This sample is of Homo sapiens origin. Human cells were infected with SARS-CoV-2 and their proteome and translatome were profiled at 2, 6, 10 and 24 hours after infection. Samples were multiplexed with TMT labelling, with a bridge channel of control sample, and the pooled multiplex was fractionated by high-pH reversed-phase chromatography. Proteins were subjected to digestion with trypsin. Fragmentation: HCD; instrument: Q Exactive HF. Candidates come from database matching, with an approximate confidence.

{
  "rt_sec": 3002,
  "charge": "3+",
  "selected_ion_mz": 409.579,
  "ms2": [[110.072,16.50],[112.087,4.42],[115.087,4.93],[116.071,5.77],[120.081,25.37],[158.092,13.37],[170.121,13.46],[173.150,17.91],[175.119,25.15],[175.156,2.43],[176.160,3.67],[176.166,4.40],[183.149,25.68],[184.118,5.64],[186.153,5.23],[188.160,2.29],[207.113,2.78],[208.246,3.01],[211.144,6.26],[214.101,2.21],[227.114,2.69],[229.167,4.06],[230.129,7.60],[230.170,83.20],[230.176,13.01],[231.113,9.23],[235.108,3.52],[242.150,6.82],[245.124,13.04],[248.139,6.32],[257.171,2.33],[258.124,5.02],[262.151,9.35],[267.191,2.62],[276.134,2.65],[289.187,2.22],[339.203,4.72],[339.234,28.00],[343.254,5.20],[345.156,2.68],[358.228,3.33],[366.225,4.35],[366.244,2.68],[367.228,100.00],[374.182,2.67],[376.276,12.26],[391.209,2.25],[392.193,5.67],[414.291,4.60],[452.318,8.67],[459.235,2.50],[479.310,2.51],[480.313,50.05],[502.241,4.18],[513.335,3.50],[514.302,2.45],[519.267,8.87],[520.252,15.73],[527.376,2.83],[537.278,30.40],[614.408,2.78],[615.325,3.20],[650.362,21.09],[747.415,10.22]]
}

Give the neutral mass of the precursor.
The neutral mass is 1225.715 Da, from (m/z − 1.00728) × 3.

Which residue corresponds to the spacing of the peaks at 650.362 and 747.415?
The spacing of 97.053 matches proline (P), whose residue mass is 97.053.

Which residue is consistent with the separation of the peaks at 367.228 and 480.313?
gap=113.085; residue=leucine or isoleucine (L/I); residue mass=113.084

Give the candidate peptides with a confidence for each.
(+229.16)-HLPLQFSR
Confidence: almost certain, 99%

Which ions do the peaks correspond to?
y1 at 175.119; y2 at 262.151; y4 at 537.278; y5 at 650.362; y6 at 747.415; b1 at 367.228; b1++ at 184.118; b2 at 480.313; b3++ at 289.187; y1-NH3 at 158.092; y2-NH3 at 245.124; y3-H2O at 391.209; y3-NH3 at 392.193; y4-H2O at 519.267; y4-NH3 at 520.252; a1 at 339.234; a2 at 452.318; int LP-CO at 183.149; int FS-CO at 207.113; int LP at 211.144; int FS at 235.108; int LQ at 242.150; int QF-CO at 248.139; int QF at 276.134; int PLQ at 339.203; Imm-H at 110.072; Imm-R-NH3 at 112.087; Imm-F at 120.081; tag ion at 230.170

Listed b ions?
b1, b2 and b3.